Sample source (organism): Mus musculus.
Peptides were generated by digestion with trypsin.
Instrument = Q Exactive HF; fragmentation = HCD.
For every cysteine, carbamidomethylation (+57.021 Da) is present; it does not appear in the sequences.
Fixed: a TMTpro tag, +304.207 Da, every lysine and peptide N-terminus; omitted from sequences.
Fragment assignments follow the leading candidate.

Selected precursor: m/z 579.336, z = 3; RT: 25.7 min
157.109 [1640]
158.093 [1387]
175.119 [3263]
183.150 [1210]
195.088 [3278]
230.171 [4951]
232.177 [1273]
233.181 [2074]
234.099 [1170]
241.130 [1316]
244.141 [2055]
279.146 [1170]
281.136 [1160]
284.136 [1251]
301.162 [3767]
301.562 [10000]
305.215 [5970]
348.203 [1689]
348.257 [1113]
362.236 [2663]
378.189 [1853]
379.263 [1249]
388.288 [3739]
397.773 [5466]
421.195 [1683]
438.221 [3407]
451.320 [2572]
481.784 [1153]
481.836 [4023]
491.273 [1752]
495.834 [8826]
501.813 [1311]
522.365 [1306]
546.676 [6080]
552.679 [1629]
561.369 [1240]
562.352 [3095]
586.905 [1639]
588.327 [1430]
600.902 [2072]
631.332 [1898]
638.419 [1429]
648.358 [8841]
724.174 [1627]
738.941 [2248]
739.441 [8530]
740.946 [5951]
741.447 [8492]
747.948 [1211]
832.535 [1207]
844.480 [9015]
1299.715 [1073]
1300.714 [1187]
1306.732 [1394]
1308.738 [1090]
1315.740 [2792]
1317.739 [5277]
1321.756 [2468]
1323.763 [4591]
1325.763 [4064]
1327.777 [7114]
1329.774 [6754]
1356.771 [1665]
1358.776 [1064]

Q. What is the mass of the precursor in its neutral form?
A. Taking the proton mass 1.00728 off the m/z and then multiplying by 3 gives 1734.986 Da.

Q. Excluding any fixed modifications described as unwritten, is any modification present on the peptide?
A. Yes. Modification(s): phosphorylation on S9.

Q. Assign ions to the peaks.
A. 157.109 is y1-H2O | 158.093 is y1-NH3 | 175.119 is y1 | 244.141 is y2-H3PO4 | 301.162 is y3-H3PO4 | 305.215 is cleaved tag | 348.203 is int PIH | 362.236 is b1 | 397.773 is b2 2+ | 438.221 is y4-H3PO4 | 495.834 is b4 2+ | 546.676 is precursor-H3PO4 3+ | 600.902 is b6 2+ | 648.358 is y6-H3PO4 | 844.480 is y8-H3PO4

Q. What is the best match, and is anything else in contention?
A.
1. GKPVPIHGS[Phospho]R (confidence 0.99)

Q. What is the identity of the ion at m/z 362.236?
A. Identity of m/z 362.236: b1 - the first residue (G), charge 1+.

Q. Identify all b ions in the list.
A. b1, b2, b4 and b6.

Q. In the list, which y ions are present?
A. y1.

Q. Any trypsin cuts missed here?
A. Missed cleavages: none.